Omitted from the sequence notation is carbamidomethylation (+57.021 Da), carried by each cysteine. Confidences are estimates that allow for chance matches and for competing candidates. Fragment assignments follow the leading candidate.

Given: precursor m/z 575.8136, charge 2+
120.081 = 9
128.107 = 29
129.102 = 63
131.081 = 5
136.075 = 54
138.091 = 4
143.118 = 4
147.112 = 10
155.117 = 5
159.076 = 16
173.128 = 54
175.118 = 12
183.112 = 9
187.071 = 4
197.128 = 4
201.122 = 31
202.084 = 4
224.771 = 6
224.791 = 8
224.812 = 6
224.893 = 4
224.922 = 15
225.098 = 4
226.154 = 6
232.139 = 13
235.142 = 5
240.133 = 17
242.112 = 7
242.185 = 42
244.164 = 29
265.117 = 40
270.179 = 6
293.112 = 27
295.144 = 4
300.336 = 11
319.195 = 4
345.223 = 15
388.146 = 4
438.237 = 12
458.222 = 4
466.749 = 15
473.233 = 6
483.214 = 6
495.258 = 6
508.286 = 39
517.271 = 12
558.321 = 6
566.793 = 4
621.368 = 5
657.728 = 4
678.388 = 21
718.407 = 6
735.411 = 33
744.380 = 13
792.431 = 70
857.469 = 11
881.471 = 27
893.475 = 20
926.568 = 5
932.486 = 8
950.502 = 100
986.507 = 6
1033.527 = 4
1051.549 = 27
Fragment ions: 175.118 [y1] | 232.139 [y2] | 345.223 [y3] | 508.286 [y4] | 621.368 [y5] | 678.388 [y6] | 735.411 [y7] | 792.431 [y8] | 893.475 [y9] | 950.502 [y10] | 1051.549 [y11] | 201.122 [b2] | 473.233 [b6] | 438.237 [y9-H2O 2+] | 932.486 [y10-H2O] | 466.749 [y10-H2O 2+] | 1033.527 [y11-H2O] | 517.271 [y11-H2O 2+] | 183.112 [b2-H2O] | 240.133 [b3-H2O] | 173.128 [a2] | 131.081 [internal TG-CO] | 159.076 [internal TG] | 136.075 [imm(Y)]
Ranked matches:
1. VTGTGGGIYLGR (99%)
Modified residues: none; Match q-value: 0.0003; Observed mass: 1149.613 Da; Order taken from the database: none

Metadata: Species sampled: Arabidopsis thaliana. The sample: material: anthers; time: flower stage 12-15; extract: immunoprecipitate. Proteins were cut into peptides with trypsin. MS instrument: LTQ | fragmentation: HCD.